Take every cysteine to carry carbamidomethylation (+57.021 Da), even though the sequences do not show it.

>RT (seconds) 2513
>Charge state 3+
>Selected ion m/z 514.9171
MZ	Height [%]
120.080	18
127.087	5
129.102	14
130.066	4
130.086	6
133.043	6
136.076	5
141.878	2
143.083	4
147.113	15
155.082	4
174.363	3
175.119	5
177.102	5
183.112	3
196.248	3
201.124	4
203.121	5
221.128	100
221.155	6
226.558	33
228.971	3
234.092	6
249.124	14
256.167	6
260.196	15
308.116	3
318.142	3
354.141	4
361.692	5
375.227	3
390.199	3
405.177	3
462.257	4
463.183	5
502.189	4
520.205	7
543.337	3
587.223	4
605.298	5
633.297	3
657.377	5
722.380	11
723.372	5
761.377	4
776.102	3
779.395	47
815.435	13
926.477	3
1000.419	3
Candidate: CTTDHISAGGPWLK, probable
Chemical formula: C67H103N19O21S
Theoretical neutral mass: 1541.7297 Da
Mass error: -0.1 ppm
Intensity explained: 20%
Measured neutral mass: 1541.729 Da
Order taken from the database: C1-H5, S7-A8, P11-W12
Fragment annotation: 147.113 y1+ | 260.196 y2+ | 543.337 y4+ | 657.377 y6+ | 815.435 y8+ | 308.116 b5++ | 1000.419 b10+ | 129.102 y1-H2O+ | 130.086 y1-NH3+ | 133.043 a1+ | 234.092 a2+
Likely also present: TFGPYSDIK (2+), giving 249.124 b2+ | 375.227 y3+ | 462.257 y4+ | 722.380 y6+ | 779.395 y7+

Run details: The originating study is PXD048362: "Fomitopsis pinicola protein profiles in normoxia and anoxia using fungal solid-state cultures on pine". This one is from Fomitopsis pinicola. Proteolysis was carried out with trypsin. Data acquired on Orbitrap Exploris 480.